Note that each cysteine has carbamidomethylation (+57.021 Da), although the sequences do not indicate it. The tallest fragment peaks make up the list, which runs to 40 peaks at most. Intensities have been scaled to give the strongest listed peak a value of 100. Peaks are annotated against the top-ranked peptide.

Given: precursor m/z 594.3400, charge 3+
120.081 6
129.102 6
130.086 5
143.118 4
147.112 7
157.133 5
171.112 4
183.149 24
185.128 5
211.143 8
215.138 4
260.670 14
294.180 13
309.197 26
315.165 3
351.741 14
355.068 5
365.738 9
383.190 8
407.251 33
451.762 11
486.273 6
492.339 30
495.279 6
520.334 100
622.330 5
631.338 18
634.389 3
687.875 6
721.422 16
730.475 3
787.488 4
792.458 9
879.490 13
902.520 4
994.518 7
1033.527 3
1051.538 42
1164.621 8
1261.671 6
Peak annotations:
- y(1) +K, 147.112
- y(2) +F, 294.180
- y(5) +NLL, 634.389
- y(6) +S, 721.422
- y(7) +A, 792.458
- y(8) +S, 879.490
- y(9) +D, 994.518
- y(10) +G, 1051.538
- y(11) +I, 1164.621
- b(3) +RLH, 407.251
- b(4) +L, 520.334
- b(4)^2, 260.670
- b(5)^2 +P, 309.197
- b(6) +I, 730.475
- b(6)^2, 365.738
- b(7) +G, 787.488
- b(8) +D, 902.520
- b(8)^2, 451.762
- b(9)^2 +S, 495.279
- b(12) +ASN, 1261.671
- b(12)^2, 631.338
- b(13)^2 +L, 687.875
- y(1)-18, 129.102
- y(1)-17, 130.086
- y(10)-18, 1033.527
- b(9)-18^2, 486.273
- b(12)-18^2, 622.330
- a(4), 492.339
- int(IG-28), 143.118
- int(IG), 171.112
- int(LP-28), 183.149
- int(LP), 211.143
- int(SNL), 315.165
- int(PIGD), 383.190
- immonium F, 120.081
Ranking:
1. RLHLPIGDSASNLLFK (99%)
Mods: none
Molecular formula: C81H133N23O22
Bonds covered: 13 of 15
Taxon: Homo sapiens
Neutral mass: 1779.998 Da

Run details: The specimen is from Homo sapiens. Peptides were fragmented with HCD.